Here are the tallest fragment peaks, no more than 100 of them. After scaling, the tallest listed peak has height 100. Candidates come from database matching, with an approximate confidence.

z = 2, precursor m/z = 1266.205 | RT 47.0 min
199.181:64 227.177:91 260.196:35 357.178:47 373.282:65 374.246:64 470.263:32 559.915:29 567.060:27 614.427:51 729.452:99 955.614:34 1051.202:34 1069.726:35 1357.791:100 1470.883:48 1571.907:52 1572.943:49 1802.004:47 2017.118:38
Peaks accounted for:
260.20	y2
373.28	y3
614.43	y5
729.45	y6
955.61	y8
1357.79	y12
1470.88	y13
1571.91	y14
227.18	b2
374.25	b3
199.18	a2
357.18	internal-IDQ
470.26	internal-LIDQ
Proposed sequence: LLFAATNNDTIDSSLLIDQIIIK
Confidence: fairly high, 90%
Alternatives: none
Chemical formula: C114H191N27O37; Intensity explained: 75%; Residues whose order the peaks leave open: A4-D9, D12-L15, Q19-I20, I22-K23

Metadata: Sample details: organism: Plasmodium falciparum; strain: NF54; extract: streptavidin pull-down of biotinylated proteins; method: nanoLC-MS/MS Orbitrap Exploris 480 DDA positive mode. Peptides were produced with trypsin as the protease. Acquired with HCD fragmentation.